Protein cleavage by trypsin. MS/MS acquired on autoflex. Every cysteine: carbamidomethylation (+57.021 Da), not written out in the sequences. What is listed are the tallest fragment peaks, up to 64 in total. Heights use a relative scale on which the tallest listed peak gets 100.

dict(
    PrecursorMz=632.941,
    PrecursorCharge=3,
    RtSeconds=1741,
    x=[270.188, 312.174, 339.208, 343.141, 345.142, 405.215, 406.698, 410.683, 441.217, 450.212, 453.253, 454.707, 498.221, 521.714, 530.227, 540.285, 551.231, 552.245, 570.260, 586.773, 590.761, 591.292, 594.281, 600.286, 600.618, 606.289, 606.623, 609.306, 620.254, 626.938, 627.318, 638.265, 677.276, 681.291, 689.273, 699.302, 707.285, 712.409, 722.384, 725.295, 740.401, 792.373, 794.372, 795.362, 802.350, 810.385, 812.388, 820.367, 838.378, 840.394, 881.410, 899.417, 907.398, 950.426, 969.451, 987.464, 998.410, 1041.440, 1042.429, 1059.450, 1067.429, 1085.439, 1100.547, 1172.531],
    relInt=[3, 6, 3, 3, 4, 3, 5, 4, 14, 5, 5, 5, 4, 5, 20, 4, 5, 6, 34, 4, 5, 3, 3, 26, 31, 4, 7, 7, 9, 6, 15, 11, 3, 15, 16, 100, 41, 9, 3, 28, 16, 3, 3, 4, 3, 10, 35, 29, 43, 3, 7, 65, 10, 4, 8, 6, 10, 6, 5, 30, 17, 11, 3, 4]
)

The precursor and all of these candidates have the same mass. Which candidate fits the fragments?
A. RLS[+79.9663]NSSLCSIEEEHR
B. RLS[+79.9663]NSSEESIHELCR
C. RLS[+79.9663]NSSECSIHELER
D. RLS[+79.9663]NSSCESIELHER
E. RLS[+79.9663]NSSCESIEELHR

Answer: A
Matched ions (b and y): 19 for A, 6 for B, 6 for C, 7 for D and 7 for E.

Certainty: secure
Peak annotations: 312.174 y2+ | 441.217 y3+ | 570.260 y4+ | 699.302 y5+ | 812.388 y6+ | 406.698 y6++ | 899.417 y7+ | 450.212 y7++ | 1059.450 y8+ | 530.227 y8++ | 1172.531 y9+ | 586.773 y9++ | 270.188 b2+ | 551.231 b4+ | 638.265 b5+ | 725.295 b6+ | 838.378 b7+ | 998.410 b8+ | 1085.439 b9+ | 552.245 y4-H2O+ | 681.291 y5-H2O+ | 794.372 y6-H2O+ | 795.362 y6-NH3+ | 881.410 y7-H2O+ | 1041.440 y8-H2O+ | 1042.429 y8-NH3+ | 521.714 y8-NH3++ | 339.208 b3-H3PO4+ | 453.253 b4-H3PO4+ | 540.285 b5-H3PO4+ | 620.254 b5-H2O+ | 627.318 b6-H3PO4+ | 707.285 b6-H2O+ | 740.401 b7-H3PO4+ | 820.367 b7-H2O+ | 410.683 b7-H2O++ | 987.464 b9-H3PO4+ | 1067.429 b9-H2O+ | 1100.547 b10-H3PO4+ | 590.761 b10-H2O++ | 810.385 a7+ | 600.286 p-H3PO4+++ | 626.938 p-H2O+++ | 600.618 p-H3PO4+++ M+1